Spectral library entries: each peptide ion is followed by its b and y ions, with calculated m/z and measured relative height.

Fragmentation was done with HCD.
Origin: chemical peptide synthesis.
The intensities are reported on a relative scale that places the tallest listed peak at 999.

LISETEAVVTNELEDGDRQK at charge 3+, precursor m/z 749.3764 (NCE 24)
147.113 29 y1
227.175 219 b2
314.207 38 b3
443.250 18 b4
603.321 36 y5
652.807 27 y11++
702.342 64 y12++
718.348 33 y6
744.377 76 b7
751.876 62 y13++
787.394 96 y14++
851.916 104 y15++
902.440 175 y16++
960.474 21 y8
966.961 86 y17++
1010.477 999 y18++
1067.019 43 y19++

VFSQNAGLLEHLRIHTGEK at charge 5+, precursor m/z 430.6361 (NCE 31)
147.113 379 y1
247.144 288 b2
333.177 168 y3
334.176 80 b3
364.209 238 y9+++
407.223 61 y10+++
420.738 50 y7++
434.225 189 y4
444.918 608 y11+++
462.235 55 b4
477.280 207 y8++
482.612 183 y12+++
501.619 181 y13+++
545.809 586 y9++
576.278 193 b5
610.331 614 y10++
666.873 999 y11++
723.415 77 y12++
751.926 84 y13++
953.553 48 y8

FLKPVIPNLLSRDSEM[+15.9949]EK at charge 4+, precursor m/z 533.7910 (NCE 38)
147.113 380 y1
212.099 680 y3++
261.160 181 b2
276.155 139 y2
293.192 34 b5++
389.255 97 b3
423.191 101 y3
455.700 25 y7++
478.901 138 y12+++
486.307 113 b4
499.216 207 y8++
552.233 26 y4
555.758 329 y9++
585.376 999 b5
612.300 346 y10++
639.265 98 y5
669.322 532 y11++
698.460 350 b6
717.848 701 y12++
754.292 32 y6
774.390 32 y13++
872.451 45 y15++
909.556 26 b8
997.425 112 y8
1110.510 121 y9
1223.594 38 y10
1337.637 29 y11
1434.689 26 y12

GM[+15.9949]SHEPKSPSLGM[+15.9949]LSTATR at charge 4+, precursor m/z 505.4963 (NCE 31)
175.119 138 y1
205.064 77 b2
224.629 14 y4++
268.145 13 y5++
276.167 83 y2
292.096 7 b3
347.204 253 y3
392.176 25 b7++
408.861 55 b12+++
429.155 50 b4
435.692 36 b8++
448.251 751 y4
484.219 12 b9++
524.578 11 b15+++
527.735 184 b10++
535.283 999 y5
558.198 284 b5
584.277 75 b11++
612.788 698 b12++
648.367 418 y6
686.305 260 b13++
742.847 32 b14++
783.345 36 b7
852.424 10 y8
870.377 26 b8

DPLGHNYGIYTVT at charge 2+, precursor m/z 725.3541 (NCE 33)
110.071 51 Imm-H
120.066 72 y1
213.087 46 b2
219.134 248 y2
320.182 17 y3
326.171 30 b3
383.193 13 b4
427.693 238 b8++
483.245 27 y4
484.235 130 b9++
520.251 144 b5
565.767 70 b10++
616.291 95 b11++
634.294 159 b6
797.358 177 b7
854.379 661 b8
967.463 999 b9
1130.526 210 b10
1231.574 74 b11

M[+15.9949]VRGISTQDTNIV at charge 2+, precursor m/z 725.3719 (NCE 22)
118.086 2 y1
231.170 58 y2
247.111 6 b2
345.213 16 y3
403.212 12 b3
445.232 9 b8++
446.261 11 y4
460.234 2 b4
502.745 43 b9++
553.269 98 b10++
561.288 6 y5
573.318 62 b5
610.290 514 b11++
660.350 31 b6
666.832 999 b12++
689.346 9 y6
761.397 26 b7
790.394 9 y7
877.426 9 y8
889.456 47 b8
1004.483 31 b9
1047.532 2 y10
1105.531 39 b10
1203.633 4 y11
1219.574 87 b11
1332.658 2 b12

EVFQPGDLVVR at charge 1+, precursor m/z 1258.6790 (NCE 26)
175.119 171 y1
486.340 999 y4
755.441 98 y7
883.500 66 y8
985.499 70 b9
1084.567 64 b10
1129.636 191 y10

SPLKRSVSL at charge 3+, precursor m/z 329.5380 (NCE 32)
132.102 999 y1
185.092 481 b2
219.134 310 y2
291.690 115 b5++
335.206 179 b6++
345.219 75 y6++
384.740 406 b7++
401.761 66 y7++
450.287 124 y8++
561.336 162 y5
582.372 104 b5
669.404 66 b6
689.430 705 y6
768.473 247 b7
802.515 429 y7

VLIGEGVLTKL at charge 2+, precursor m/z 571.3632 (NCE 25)
132.102 282 y1
213.160 681 b2
260.197 130 y2
465.287 248 y9++
474.329 71 y4
505.816 110 b10++
630.419 100 y6
759.461 83 y7
781.482 88 b8
816.483 701 y8
929.567 999 y9
1042.651 175 y10

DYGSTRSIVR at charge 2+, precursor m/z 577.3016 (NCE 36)
175.119 321 y1
274.187 26 y2
279.098 82 b2
315.706 9 y5++
336.119 39 b3
366.230 18 y6++
384.170 6 b7++
387.271 23 y3
409.746 15 y7++
423.151 7 b4
438.257 38 y8++
474.303 88 y4
519.788 999 y9++
767.332 31 b7
875.506 8 y8
880.416 65 b8
979.484 66 b9

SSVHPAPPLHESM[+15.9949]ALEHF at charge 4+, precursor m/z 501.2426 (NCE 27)
166.086 29 y1
175.071 166 b2
206.103 8 b4++
254.629 30 b5++
273.140 12 y4++
290.148 135 b6++
303.145 190 y2
338.674 46 b7++
384.865 12 b11+++
387.201 10 b8++
411.199 174 b4
413.875 38 b12+++
432.188 103 y3
462.887 14 b13+++
475.227 192 y12+++
508.251 43 b5
512.272 14 b10++
531.257 99 y14+++
545.272 92 y4
558.743 123 y9++
576.793 40 b11++
576.944 190 y15+++
579.289 282 b6
609.966 108 y16+++
615.285 40 y10++
616.309 121 y5
620.309 85 b12++
638.977 334 y17+++
663.811 286 y11++
676.341 23 b7
693.827 74 b13++
712.337 999 y12++
729.346 103 b14++
747.856 45 y13++
763.344 23 y6
785.888 14 b15++
796.382 637 y14++
850.376 78 y7
886.478 19 b9
979.419 53 y8
1116.478 26 y9
1326.615 23 y11

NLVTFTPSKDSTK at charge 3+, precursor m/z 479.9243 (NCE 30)
147.113 98 y1
228.134 301 b2
248.160 18 y2
327.203 109 b3
335.193 124 y3
381.703 306 y7++
432.227 269 y8++
450.219 80 y4
505.761 151 y9++
556.285 407 y10++
578.314 52 y5
595.806 14 b11++
605.819 367 y11++
662.361 15 y12++
665.346 117 y6
762.399 999 y7
863.447 352 y8
1010.515 212 y9
1111.563 57 y10